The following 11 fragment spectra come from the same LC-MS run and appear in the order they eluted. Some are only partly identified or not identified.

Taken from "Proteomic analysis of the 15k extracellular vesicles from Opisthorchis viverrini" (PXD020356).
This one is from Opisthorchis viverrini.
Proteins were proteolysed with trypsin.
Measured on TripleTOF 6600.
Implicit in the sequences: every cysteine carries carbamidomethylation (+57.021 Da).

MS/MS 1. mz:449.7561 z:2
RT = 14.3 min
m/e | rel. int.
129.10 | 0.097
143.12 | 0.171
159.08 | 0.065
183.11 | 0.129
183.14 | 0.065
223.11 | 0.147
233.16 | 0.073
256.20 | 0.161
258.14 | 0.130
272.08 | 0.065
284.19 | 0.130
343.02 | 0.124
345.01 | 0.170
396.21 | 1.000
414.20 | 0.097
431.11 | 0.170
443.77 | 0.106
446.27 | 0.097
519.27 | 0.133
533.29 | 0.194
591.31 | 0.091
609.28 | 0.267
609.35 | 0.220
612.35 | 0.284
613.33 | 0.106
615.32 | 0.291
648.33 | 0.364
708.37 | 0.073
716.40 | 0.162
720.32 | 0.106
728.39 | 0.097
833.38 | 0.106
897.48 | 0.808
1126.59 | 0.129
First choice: unknown

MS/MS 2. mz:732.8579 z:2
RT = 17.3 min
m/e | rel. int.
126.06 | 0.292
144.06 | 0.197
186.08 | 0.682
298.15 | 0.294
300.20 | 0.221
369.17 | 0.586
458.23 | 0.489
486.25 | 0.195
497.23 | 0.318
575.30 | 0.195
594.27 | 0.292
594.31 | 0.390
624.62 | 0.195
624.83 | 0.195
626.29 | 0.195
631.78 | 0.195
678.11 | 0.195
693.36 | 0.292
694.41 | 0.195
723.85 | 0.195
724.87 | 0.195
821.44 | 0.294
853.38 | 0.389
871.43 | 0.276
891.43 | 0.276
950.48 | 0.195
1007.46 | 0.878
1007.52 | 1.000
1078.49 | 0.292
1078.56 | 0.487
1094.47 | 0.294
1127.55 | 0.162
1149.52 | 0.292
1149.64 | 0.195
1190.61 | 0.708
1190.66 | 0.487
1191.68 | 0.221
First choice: ESVAAGEQVGAQYR
Certainty: good
Close rivals: nothing close
PTMs: none
Fragment assignments:
ion	m/z
b3-H2O+	298.15
b4-H2O+	369.17
b5+	458.23
b6-H2O+	497.23
y11++	575.30
y5+	594.31
y12++	624.83
b7-H2O+	626.29
precursor-H2O++	723.85
y7+	821.44
b9+	871.43
y8+	950.48
y9+	1007.52
y10+	1078.56
b12+	1127.55

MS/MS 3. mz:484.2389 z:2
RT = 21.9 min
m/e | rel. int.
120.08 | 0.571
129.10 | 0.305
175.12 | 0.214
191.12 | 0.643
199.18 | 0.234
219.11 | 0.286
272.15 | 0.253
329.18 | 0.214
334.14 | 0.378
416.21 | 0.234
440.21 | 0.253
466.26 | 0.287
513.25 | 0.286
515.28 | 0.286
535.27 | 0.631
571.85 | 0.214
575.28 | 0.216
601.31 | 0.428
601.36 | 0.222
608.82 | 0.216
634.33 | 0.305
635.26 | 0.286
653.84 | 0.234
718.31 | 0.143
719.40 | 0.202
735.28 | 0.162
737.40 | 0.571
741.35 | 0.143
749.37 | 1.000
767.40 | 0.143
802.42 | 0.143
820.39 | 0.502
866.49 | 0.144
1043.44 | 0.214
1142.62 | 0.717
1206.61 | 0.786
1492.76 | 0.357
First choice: FADVLCSR
Certainty: good
Close rivals: nothing close
PTMs: only the fixed ones
Fragment assignments:
ion	m/z
y1+	175.12
a2+	191.12
b2+	219.11
b3+	334.14
y4+	535.27
y5+	634.33
y6+	749.37
y7+	820.39

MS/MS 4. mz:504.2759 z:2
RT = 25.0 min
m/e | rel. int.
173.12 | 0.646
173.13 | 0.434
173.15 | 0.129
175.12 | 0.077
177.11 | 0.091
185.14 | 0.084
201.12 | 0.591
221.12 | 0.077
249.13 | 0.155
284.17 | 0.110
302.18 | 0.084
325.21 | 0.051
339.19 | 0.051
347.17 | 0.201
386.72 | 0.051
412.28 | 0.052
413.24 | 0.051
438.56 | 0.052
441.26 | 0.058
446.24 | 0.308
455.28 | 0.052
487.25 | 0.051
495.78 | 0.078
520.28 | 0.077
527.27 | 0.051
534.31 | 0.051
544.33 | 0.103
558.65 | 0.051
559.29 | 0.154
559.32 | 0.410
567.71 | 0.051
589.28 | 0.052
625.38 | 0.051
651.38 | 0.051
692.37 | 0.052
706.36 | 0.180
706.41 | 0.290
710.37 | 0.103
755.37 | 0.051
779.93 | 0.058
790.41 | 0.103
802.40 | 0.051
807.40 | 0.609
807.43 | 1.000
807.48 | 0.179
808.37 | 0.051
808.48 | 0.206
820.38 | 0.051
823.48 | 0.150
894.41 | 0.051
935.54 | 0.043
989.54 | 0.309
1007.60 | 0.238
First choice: TVTFLVGDR
Certainty: fair
Close rivals: nothing close
Fragment assignments:
ion	m/z
y1+	175.12
b2+	201.12
y3+	347.17
y4+	446.24
y5+	559.32
y7-NH3+	790.41
y7+	807.43

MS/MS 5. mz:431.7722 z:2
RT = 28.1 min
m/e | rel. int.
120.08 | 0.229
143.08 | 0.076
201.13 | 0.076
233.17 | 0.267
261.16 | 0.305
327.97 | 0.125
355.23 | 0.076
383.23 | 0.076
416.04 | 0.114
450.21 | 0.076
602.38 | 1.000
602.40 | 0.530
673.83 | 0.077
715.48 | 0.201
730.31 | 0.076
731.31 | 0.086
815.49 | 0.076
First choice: FLLQLTK
Certainty: speculative
Close rivals: nothing close
Fragment assignments:
ion	m/z
imm F	120.08
a2+	233.17
b2+	261.16
int. LLQ	355.23
y5+	602.38
y6+	715.48

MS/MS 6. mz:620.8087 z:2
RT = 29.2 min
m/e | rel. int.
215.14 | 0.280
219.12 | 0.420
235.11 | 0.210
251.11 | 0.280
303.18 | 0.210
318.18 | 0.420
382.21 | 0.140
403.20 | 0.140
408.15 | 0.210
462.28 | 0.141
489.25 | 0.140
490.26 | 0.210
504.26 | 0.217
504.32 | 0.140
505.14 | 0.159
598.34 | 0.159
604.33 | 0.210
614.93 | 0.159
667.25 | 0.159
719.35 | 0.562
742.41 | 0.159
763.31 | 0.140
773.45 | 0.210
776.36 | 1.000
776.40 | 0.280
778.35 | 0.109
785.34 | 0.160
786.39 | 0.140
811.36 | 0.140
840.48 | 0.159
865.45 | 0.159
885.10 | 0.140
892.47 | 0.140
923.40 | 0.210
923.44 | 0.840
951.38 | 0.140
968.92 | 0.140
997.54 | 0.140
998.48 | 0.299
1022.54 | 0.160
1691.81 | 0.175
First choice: FAVFGPGFDQR
Certainty: good
Close rivals: nothing close
PTMs: none
Fragment assignments:
ion	m/z
b3+	318.18
b5-H2O+	504.26
y6+	719.35
y7+	776.36
y8+	923.44

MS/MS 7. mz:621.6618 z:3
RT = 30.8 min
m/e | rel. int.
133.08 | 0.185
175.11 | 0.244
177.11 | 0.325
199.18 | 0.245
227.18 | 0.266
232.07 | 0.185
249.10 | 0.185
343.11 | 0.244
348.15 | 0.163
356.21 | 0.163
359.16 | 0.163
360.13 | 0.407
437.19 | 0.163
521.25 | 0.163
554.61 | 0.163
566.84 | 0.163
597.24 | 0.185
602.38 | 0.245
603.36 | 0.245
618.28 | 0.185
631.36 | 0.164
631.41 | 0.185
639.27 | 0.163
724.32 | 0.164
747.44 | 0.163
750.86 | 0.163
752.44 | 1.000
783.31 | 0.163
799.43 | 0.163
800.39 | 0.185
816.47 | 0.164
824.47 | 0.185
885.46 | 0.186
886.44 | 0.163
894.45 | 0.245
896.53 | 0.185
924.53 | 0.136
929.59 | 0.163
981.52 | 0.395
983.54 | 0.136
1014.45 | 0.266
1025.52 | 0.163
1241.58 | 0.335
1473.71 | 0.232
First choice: CAQPFVSGSILTALDRK
Certainty: speculative
Close rivals: nothing close
Fragment assignments:
ion	m/z
b2+	232.07
b3-NH3+	343.11
b3+	360.13
y14++	752.44
y15++	816.47
y8+	929.59

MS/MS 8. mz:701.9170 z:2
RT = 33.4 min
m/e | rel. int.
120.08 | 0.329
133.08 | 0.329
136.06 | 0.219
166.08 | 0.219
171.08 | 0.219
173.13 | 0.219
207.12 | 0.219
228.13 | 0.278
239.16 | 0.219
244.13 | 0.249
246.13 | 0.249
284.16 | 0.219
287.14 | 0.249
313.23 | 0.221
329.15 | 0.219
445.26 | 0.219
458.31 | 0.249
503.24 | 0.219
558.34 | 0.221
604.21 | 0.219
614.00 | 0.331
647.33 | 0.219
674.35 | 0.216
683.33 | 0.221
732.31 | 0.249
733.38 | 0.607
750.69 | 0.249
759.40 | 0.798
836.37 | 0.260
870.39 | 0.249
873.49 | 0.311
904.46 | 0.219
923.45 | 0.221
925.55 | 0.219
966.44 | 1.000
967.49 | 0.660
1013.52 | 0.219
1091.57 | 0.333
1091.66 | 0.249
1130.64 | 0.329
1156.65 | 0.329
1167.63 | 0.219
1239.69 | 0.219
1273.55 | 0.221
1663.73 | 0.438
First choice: not identified

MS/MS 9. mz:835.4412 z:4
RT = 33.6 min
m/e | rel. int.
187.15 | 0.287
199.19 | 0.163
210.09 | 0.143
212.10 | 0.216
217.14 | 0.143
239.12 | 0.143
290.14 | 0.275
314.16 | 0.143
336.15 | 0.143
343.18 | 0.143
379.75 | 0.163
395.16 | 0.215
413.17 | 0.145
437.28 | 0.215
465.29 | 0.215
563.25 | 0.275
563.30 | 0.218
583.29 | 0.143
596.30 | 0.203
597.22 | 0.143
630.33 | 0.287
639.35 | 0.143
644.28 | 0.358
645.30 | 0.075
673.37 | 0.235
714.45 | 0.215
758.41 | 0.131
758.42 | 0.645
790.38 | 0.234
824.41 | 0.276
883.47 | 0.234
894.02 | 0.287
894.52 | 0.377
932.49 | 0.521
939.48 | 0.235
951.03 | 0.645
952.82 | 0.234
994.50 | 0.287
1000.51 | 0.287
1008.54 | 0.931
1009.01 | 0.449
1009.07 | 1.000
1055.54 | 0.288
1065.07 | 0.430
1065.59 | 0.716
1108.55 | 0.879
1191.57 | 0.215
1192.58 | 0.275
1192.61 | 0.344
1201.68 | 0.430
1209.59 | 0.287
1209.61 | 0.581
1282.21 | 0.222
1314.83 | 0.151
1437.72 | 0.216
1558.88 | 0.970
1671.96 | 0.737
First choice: none found

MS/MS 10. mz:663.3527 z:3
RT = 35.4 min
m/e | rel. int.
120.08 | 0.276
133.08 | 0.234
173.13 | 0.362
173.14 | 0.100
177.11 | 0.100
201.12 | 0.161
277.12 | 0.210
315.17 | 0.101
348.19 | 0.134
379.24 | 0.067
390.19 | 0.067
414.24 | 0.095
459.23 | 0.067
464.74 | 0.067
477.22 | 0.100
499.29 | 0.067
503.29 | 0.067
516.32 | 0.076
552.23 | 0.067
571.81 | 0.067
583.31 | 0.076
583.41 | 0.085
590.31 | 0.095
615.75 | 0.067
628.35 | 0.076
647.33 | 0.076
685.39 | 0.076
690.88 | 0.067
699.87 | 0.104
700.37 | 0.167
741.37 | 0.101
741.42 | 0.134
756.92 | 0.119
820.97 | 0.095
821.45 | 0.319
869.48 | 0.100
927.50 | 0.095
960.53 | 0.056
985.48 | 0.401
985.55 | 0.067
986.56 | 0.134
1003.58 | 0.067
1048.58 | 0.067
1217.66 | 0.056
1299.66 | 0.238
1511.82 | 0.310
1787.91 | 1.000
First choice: SLFELVTNVPFPEPDKR
Certainty: speculative
Close rivals: nothing close
Fragment assignments:
ion	m/z
imm F	120.08
a2+	173.13
b2+	201.12
int. FE	277.12
b3+	348.19
b4-H2O+	459.23
int. LFEL	503.29
y12++	699.87
y12++ iso1	700.37
b9-H2O+	985.55
y11+	1299.66
y13+	1511.82
y15+	1787.91

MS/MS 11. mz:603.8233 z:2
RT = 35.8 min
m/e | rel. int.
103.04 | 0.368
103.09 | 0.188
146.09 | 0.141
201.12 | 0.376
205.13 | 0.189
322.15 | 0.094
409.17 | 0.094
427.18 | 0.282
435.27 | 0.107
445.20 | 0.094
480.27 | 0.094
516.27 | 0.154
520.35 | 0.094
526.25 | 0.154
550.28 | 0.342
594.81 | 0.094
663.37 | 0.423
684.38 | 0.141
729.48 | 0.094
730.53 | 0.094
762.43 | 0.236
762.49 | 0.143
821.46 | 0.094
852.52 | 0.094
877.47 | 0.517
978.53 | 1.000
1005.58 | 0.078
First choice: EVTDVLDIFR
Certainty: good
Close rivals: nothing close
PTMs: none
Fragment assignments:
ion	m/z
a2+	201.12
b4-H2O+	427.18
y3+	435.27
b5-H2O+	526.25
precursor-H2O++	594.81
y5+	663.37
y7+	877.47
y8+	978.53